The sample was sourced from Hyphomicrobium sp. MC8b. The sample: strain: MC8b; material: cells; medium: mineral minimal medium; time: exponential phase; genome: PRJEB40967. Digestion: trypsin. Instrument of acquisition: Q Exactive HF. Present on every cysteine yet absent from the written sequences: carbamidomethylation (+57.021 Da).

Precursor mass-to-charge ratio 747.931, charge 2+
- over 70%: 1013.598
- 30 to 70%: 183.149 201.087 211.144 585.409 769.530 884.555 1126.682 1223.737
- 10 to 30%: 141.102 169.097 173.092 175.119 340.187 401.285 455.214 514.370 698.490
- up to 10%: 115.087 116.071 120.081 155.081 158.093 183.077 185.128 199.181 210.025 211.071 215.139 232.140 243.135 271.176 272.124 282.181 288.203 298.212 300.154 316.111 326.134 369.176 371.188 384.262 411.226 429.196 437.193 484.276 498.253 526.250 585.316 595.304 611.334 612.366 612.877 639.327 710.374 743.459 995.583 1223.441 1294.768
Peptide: AEAPLEDALALLIR
Certainty: 99%
Calculated monoisotopic mass: 1493.8453 Da
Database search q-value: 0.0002
Annotation: {"141.10": "internal-AP-CO", "158.09": "y1-NH3", "169.10": "internal-AP", "173.09": "a2", "175.12": "y1", "183.08": "b2-H2O", "183.15": "internal-PL-CO", "185.13": "internal-AL", "201.09": "b2", "211.14": "internal-PL", "215.14": "internal-LE-CO", "243.14": "internal-LE", "271.18": "y2-NH3", "272.12": "b3", "282.18": "internal-APL", "288.20": "y2", "298.21": "internal-LAL", "300.15": "internal-DAL", "316.11": "internal-EDA", "340.19": "internal-PLE", "369.18": "b4", "384.26": "y3-NH3", "401.29": "y3", "411.23": "internal-EAPL", "429.20": "internal-LEDA", "455.21": "internal-PLED", "514.37": "y4", "526.25": "internal-PLEDA", "585.41": "y5", "612.37": "y11++", "698.49": "y6", "769.53": "y7", "884.56": "y8", "995.58": "y9-H2O", "1013.60": "y9", "1126.68": "y10", "1223.74": "y11", "1294.77": "y12"}